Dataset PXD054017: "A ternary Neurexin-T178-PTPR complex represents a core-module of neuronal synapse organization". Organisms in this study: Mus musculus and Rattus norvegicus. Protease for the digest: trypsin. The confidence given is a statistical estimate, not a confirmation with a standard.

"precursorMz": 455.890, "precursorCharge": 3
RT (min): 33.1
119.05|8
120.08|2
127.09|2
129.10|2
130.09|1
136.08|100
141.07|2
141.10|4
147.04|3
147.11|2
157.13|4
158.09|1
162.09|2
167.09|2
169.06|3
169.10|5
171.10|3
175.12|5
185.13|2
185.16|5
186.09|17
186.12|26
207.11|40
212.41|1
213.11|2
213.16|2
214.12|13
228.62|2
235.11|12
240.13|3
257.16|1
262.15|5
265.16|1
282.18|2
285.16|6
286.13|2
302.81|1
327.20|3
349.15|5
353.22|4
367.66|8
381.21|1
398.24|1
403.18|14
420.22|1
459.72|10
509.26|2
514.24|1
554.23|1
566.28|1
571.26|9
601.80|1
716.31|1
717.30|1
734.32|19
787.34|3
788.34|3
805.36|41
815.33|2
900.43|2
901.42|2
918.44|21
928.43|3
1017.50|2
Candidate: YANVIAYDH[Carbamidomethyl]SR
ID confidence: 0.85
Alternative assignments: anything else - 0.15
Modified residues: carbamidomethylation on H9 | Molecular formula: C60H88N18O19 | Theoretical neutral mass: 1364.6473 Da | Share of listed intensity explained: 86% | Precursor neutral mass: 1364.648 Da | Order not shown by the fragments: none
Labelled peaks:
  136.08 imm. Y
  157.13 internal-IA-CO
  158.09 y1-NH3+
  175.12 y1+
  185.13 internal-IA
  185.16 internal-VI-CO
  186.09 internal-AN
  186.12 internal-NV-CO
  207.11 a2+
  213.16 internal-VI
  214.12 internal-NV
  228.62 y3++
  235.11 b2+
  262.15 y2+
  285.16 internal-ANV
  286.13 y4++
  327.20 internal-NVI
  349.15 b3+
  367.66 y5++
  398.24 internal-ANVI
  403.18 y6++
  459.72 y7++
  509.26 y8++
  554.23 y4-NH3+
  566.28 y9++
  571.26 y4+
  601.80 y10++
  716.31 y5-H2O+
  717.30 y5-NH3+
  734.32 y5+
  787.34 y6-H2O+
  788.34 y6-NH3+
  805.36 y6+
  900.43 y7-H2O+
  901.42 y7-NH3+
  918.44 y7+
  1017.50 y8+